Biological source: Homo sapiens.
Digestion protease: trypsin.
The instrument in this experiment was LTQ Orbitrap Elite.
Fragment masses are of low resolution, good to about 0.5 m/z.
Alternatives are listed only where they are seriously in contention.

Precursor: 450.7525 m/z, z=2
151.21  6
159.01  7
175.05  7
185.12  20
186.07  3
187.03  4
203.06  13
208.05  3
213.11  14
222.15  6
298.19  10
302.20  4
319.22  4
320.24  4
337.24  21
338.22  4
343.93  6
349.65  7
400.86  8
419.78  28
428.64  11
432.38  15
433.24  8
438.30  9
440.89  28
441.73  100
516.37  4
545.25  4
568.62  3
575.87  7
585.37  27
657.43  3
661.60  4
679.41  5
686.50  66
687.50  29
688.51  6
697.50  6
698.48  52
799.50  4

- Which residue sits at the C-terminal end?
  Lysine, K.

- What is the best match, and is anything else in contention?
  TTIFTDAK(+4)
Probability: 99%
Lower-ranked matches: none in contention

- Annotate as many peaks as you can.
  y1 151.21; b2-H2O 185.12; b2 203.06; y2 222.15; b3-H2O 298.19; y3-H2O 319.22; y3-NH3 320.24; y3 337.24; y4 438.30; precursor-H2O(2+) 441.73; y5 585.37; b6 679.41; y6 698.48; y7 799.50

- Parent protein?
  Elongin-B (ELOB, Q15370), residues 12 to 19.

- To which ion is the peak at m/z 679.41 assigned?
  m/z 679.41: b6, the first 6 residues (TTIFTD), charge 1+.

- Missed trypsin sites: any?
  None.

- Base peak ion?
  What appears at m/z 441.73 is precursor-H2O(2+), namely the whole peptide after loss of water.